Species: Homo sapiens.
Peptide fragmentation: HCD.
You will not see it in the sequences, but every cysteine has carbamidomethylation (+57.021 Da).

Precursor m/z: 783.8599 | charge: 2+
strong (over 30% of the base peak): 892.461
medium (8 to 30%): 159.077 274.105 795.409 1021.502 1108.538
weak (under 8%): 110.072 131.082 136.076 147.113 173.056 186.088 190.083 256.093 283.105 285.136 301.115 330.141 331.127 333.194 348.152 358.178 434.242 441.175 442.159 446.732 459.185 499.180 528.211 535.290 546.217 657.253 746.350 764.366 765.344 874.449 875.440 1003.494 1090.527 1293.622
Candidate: SADGQSEPPYTTWK - 99%
Chemical formula: C69H99N17O25
Theoretical neutral mass: 1565.6998 Da
Protein match: Nocturnin (NOCT, Q9UK39)
Taxon: Homo sapiens
Residues the ladder does not order: S1-A2, P9-Y10
Ion assignments: 131.08 a2, 136.08 imm(Y), 147.11 y1, 159.08 b2, 173.06 internal DG, 186.09 internal GQ, 256.09 b3-H2O, 274.11 b3, 301.12 internal DGQ, 331.13 b4, 333.19 y2, 358.18 internal PPY, 434.24 y3, 441.18 b5-H2O, 442.16 b5-NH3, 446.73 y7 2+, 459.19 b5, 528.21 b6-H2O, 535.29 y4, 546.22 b6, 657.25 b7-H2O, 746.35 internal PPYTTW, 795.41 y6, 874.45 y7-H2O, 875.44 y7-NH3, 892.46 y7, 1003.49 y8-H2O, 1021.50 y8, 1090.53 y9-H2O, 1108.54 y9, 1293.62 y11